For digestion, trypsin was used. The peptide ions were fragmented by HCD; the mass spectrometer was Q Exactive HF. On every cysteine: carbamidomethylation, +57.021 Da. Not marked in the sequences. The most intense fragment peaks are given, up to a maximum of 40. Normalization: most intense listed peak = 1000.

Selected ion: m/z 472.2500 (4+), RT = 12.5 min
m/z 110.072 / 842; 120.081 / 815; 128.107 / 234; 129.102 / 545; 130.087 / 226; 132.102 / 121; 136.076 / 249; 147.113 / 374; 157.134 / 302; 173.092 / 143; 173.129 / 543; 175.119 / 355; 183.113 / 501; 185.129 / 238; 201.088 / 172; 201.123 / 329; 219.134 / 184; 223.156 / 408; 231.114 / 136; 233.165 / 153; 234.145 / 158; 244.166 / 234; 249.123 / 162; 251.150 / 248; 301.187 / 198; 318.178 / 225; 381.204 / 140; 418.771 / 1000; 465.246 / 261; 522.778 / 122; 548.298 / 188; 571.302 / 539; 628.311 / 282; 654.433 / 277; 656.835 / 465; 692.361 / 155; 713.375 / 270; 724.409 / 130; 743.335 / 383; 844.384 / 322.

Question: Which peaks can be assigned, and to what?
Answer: 175.119 y1 +R | 548.298 y4 +VHH | 522.778 y9^2+ | 571.302 y10^2+ +P | 381.204 y10^3+ | 656.835 y12^2+ +GN | 713.375 y13^2+ +L | 185.129 b2 +IA | 157.134 a2 | 318.178 int. FLG | 110.072 imm(H) | 120.081 imm(F)

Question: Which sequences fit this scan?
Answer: IAEFLGNPGARPDVHHR
Confidence in the match: 0.99

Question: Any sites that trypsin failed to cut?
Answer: No site was missed.